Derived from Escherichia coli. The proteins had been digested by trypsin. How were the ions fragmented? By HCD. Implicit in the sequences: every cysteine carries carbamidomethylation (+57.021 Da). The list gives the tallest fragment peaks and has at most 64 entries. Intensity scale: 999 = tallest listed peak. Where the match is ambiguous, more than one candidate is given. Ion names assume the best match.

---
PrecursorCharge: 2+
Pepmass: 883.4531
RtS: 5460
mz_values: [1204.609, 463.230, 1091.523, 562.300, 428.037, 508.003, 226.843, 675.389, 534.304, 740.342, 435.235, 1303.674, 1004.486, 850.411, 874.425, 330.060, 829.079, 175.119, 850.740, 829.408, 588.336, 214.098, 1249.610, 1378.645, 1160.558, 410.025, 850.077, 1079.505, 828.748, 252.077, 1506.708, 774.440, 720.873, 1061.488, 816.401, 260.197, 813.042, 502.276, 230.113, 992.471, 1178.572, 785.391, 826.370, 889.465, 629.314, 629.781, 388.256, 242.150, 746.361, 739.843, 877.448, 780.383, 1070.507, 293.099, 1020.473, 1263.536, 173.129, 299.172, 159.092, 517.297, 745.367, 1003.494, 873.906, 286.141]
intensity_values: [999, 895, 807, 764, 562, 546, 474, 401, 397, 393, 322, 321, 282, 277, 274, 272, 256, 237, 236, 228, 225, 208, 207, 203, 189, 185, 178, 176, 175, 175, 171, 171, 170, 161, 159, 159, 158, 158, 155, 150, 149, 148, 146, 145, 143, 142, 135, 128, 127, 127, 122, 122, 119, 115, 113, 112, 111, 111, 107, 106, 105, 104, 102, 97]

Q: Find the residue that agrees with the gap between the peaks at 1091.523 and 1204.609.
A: Delta = 113.086; match: leucine or isoleucine (L/I) (residue mass 113.084).

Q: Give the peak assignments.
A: 242.150 QL internal, 260.197 y2, 388.256 y3, 435.235 a4, 463.230 b4, 517.297 y4, 534.304 a5, 562.300 b5, 588.336 y5, 675.389 b6, 720.873 y13^2, 774.440 y7, 877.448 b8, 889.465 y8, 992.471 b9, 1004.486 y9, 1061.488 b10-H2O, 1079.505 b10, 1091.523 y10, 1160.558 b11-H2O, 1178.572 b11, 1204.609 y11, 1249.610 b12, 1303.674 y12, 1378.645 b13, 1506.708 b14

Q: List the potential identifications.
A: (pyro)-QLTHVLSDDSVAEQLK
Confidence in the match: 0.99

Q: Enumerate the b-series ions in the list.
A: b4, b5, b6, b8, b9, b10, b11, b12, b13 and b14.

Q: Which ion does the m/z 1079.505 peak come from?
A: Peak m/z 1079.505 -> b10: the first 10 residues (QLTHVLSDDS), charge 1+.

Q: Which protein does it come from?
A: Multiphosphoryl transfer protein (fruB, P69812), residues 112 to 127.

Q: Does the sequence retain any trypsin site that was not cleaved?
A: None.